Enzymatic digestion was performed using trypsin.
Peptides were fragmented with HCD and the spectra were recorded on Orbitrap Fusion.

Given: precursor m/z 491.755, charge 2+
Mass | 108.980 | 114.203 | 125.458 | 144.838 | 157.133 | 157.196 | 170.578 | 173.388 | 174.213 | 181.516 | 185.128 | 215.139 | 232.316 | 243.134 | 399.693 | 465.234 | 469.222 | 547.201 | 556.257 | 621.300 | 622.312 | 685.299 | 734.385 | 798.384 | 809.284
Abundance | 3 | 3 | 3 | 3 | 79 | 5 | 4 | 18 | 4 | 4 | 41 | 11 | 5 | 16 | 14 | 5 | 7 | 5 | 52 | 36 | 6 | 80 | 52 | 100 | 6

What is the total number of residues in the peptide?
Residues: 8.

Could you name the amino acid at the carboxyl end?
Residue: arginine (R).

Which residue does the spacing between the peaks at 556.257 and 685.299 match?
Peak-to-peak difference 129.042; matches glutamate (E), residue mass 129.043.

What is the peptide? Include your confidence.
AIIESFM(+15.99)R
Confidence in the match: 99%

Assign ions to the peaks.
y6 (798.384), y5 (685.299), a2 (157.133), y4 (556.257), y6-CH4SO (734.385), b2 (185.128), y5-CH4SO (621.300), internal-IE (243.134), y6^2 (399.693), internal-IE-CO (215.139), y3 (469.222)

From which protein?
UvrABC system protein A (uvrA, A0A0D8FX64), residues 400 to 407.

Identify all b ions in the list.
b2.

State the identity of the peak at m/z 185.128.
The annotation at m/z 185.128 is b2, which stands for the first 2 residues (AI), charge 1+.